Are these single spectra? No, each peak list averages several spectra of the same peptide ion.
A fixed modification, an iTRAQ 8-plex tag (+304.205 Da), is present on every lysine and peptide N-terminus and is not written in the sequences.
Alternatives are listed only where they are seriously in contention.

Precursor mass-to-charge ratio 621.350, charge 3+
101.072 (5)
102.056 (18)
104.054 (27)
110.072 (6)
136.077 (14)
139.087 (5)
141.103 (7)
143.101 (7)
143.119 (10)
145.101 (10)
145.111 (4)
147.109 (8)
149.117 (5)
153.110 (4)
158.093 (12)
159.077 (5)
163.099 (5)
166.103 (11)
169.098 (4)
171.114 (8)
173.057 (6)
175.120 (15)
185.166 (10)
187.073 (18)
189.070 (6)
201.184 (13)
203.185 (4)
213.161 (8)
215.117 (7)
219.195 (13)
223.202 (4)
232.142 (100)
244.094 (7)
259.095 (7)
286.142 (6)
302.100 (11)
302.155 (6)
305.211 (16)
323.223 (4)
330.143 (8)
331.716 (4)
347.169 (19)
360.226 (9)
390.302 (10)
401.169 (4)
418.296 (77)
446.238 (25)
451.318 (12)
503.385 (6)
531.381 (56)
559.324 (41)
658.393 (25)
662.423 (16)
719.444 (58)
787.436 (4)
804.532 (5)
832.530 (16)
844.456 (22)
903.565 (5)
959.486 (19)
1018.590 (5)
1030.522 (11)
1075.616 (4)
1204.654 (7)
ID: LIMGLADGEVLVDGR 99%
PTMs: only the fixed ones
Molecular formula: C74[13C]7H140N21[15N]O25S
Matched intensity: 82%
Cleavages seen: 14 of 14
Protein match: 3-hydroxydecanoyl-[acyl-carrier-protein] dehydratase (fabA, P0A6Q3)
Protein positions: 139-153
Assignments:
101.072 (5) = unknown
102.056 (18) = imm E
104.054 (27) = imm M
110.072 (6) = unknown
136.077 (14) = unknown
139.087 (5) = unknown
141.103 (7) = unknown
143.101 (7) = unknown
143.119 (10) = int GL-CO
145.101 (10) = unknown
145.111 (4) = unknown
147.109 (8) = unknown
149.117 (5) = unknown
153.110 (4) = unknown
158.093 (12) = y1-NH3
159.077 (5) = int AD-CO
163.099 (5) = unknown
166.103 (11) = unknown
169.098 (4) = unknown
171.114 (8) = int GL
173.057 (6) = int DG
175.120 (15) = y1
185.166 (10) = int VL-CO
187.073 (18) = int AD
189.070 (6) = int MG
201.184 (13) = unknown
203.185 (4) = unknown
213.161 (8) = int VL
215.117 (7) = y2-NH3
219.195 (13) = unknown
223.202 (4) = unknown
232.142 (100) = y2
244.094 (7) = int ADG
259.095 (7) = unknown
286.142 (6) = int GEV
302.100 (11) = int DGE
302.155 (6) = int IMG
305.211 (16) = tag ion
323.223 (4) = unknown
330.143 (8) = y3-NH3
331.716 (4) = unknown
347.169 (19) = y3
360.226 (9) = unknown
390.302 (10) = a1
401.169 (4) = int DGEV
418.296 (77) = b1
446.238 (25) = y4
451.318 (12) = unknown
503.385 (6) = a2
531.381 (56) = b2
559.324 (41) = y5
658.393 (25) = y6
662.423 (16) = b3
719.444 (58) = b4
787.436 (4) = y7
804.532 (5) = a5
832.530 (16) = b5
844.456 (22) = y8
903.565 (5) = b6
959.486 (19) = y9
1018.590 (5) = b7
1030.522 (11) = y10
1075.616 (4) = b8
1204.654 (7) = b9

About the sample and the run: Sample: Escherichia coli. Fragment ions were generated by HCD.